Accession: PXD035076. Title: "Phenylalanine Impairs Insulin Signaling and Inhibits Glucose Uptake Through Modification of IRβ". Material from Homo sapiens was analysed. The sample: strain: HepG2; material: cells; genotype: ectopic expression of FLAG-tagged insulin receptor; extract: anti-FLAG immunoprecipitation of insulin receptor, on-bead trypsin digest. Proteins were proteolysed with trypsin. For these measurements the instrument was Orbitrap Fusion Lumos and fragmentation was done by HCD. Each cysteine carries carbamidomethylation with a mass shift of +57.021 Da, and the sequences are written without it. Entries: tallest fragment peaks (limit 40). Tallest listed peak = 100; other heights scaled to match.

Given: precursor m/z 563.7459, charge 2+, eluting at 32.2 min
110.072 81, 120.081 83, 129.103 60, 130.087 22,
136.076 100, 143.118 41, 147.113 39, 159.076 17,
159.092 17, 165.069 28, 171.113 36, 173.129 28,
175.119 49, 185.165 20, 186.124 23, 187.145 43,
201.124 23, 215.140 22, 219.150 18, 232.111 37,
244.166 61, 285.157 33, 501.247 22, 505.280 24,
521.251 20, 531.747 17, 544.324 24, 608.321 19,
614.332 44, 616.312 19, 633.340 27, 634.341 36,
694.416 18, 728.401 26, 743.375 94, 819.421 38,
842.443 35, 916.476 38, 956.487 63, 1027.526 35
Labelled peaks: y1 147.113; y2 244.166; y4 505.280; y5 633.340; y6 819.421; y1-H2O 129.103; y1-NH3 130.087; y5-NH3 616.312; precursor-CH4SO²⁺ 531.747; immonium F 120.081; immonium W 159.092
Likeliest peptide: M(ox)CWQFNPK
Confidence: 0.99
Modifications: oxidation on M1; Mass error: +3.3 ppm; Bond coverage: 5 of 7; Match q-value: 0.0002; From protein: Insulin receptor (INSR, P06213); Protein positions: 1271-1278; Taxon: Homo sapiens; Precursor neutral mass: 1125.477 Da; Order not shown by the fragments: M1-C2, F5-N6
Likely co-fragmented peptide: VANVELYYR [z=2] - b2 171.113; y1 175.119; b3 285.157; y3 501.247; y4 614.332; y5 743.375; y6 842.443; y7 956.487; y8 1027.526